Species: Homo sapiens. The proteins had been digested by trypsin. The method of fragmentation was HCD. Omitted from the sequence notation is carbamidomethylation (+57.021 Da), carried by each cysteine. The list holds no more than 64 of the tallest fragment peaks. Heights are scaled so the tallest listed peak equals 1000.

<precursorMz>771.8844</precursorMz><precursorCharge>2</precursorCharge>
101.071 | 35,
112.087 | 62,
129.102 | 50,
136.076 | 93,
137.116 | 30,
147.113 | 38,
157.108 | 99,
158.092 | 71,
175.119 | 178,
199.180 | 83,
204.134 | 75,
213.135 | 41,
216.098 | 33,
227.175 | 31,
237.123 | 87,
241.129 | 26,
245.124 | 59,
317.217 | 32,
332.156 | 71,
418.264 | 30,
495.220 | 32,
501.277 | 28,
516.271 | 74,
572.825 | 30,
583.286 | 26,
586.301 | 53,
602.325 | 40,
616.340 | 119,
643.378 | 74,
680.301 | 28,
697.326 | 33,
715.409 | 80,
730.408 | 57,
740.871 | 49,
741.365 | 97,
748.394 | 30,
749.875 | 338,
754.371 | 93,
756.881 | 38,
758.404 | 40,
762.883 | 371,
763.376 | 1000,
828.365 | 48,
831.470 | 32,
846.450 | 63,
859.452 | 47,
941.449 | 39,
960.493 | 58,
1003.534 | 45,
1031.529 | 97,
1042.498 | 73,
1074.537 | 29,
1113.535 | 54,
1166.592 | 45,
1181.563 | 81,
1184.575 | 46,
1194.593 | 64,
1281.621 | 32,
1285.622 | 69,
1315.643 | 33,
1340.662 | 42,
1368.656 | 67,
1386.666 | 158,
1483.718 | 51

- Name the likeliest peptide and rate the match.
  RTTAATLMNAYSSR 0.99

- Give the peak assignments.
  [(112.09, "Imm-R-NH3"), (136.08, "Imm-Y"), (157.11, "y1-H2O"), (158.09, "y1-NH3"), (175.12, "y1"), (241.13, "b2-NH3"), (245.12, "y2-NH3"), (332.16, "y3-NH3"), (495.22, "y4-NH3"), (501.28, "b5"), (516.27, "b10^2+"), (583.29, "y5"), (602.33, "b6"), (680.30, "y6-NH3"), (697.33, "y6"), (715.41, "b7"), (762.88, "p-H2O^2+"), (763.38, "p-NH3^2+"), (828.37, "y7"), (846.45, "b8"), (941.45, "y8"), (960.49, "b9"), (1003.53, "a10"), (1031.53, "b10"), (1042.50, "y9"), (1113.54, "y10"), (1166.59, "a11"), (1184.58, "y11"), (1194.59, "b11"), (1281.62, "b12"), (1285.62, "y12"), (1340.66, "a13"), (1368.66, "b13"), (1386.67, "y13")]
Another precursor seems to contribute: LLSGPSQESPQTLGK, 2+, precursor 771.41. Ions: y1 147.11, y2 204.13, b2 227.18, y3 317.22, y4 418.26, y6 643.38, y7 730.41, y8 859.45, y10 1074.54, y13 1315.64